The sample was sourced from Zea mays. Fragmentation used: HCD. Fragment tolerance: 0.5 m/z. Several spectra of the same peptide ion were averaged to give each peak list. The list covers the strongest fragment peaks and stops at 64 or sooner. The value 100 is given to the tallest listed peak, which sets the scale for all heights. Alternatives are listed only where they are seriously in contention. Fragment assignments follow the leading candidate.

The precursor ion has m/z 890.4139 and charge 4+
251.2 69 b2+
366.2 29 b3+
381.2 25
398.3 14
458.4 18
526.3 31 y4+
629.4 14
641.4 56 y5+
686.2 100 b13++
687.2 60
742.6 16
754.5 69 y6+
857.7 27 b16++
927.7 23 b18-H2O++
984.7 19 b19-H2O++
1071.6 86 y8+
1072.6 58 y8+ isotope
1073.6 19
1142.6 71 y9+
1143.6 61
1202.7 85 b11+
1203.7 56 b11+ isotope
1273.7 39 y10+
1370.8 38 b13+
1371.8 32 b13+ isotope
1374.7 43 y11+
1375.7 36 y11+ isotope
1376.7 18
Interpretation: IHDLIGTHTDVPAPDMGTNAQTMAWMLDEYSK
Estimated probability: 90%
PTMs: none; Chemical formula: C154H236N40O51S3; Monoisotopic mass: 3557.6265 Da; Explained intensity: 80%